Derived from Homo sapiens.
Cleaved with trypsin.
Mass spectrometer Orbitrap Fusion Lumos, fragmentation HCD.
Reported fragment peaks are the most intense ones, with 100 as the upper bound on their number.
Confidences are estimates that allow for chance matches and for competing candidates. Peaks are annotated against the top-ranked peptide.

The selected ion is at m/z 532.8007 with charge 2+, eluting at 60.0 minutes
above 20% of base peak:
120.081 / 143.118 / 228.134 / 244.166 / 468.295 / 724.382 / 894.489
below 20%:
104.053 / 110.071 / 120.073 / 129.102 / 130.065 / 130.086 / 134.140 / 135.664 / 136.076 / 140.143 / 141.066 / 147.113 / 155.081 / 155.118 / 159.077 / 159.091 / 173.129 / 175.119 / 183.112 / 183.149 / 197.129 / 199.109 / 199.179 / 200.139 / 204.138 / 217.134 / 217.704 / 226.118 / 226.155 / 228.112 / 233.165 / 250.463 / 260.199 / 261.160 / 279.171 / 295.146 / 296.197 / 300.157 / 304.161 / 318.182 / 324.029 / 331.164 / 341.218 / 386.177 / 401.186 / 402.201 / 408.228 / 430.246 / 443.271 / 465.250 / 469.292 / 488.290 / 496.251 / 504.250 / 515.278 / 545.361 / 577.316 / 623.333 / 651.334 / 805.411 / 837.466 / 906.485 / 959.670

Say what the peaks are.
immonium F: 120.08
y1-H2O: 129.10
y1-NH3: 130.09
a1: 143.12
y1: 147.11
immonium W: 159.09
a2: 200.14
y2-H2O: 226.16
b2: 228.13
int(LF-CO): 233.17
y2: 244.17
int(LF): 261.16
int(FF): 295.15
int(GLF): 318.18
b3: 341.22
int(LFF): 408.23
y3: 430.25
int(GLFF): 465.25
b4: 488.29
y4: 577.32
y5: 724.38
y6: 837.47
y7: 894.49

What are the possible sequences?
(+57.02)-IGLFFWPK (0.85)

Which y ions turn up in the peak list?
y1, y2, y3, y4, y5, y6 and y7.

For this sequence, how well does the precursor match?
Theoretical m/z 532.8000; mass error +1.3 ppm.

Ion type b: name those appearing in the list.
b2, b3 and b4.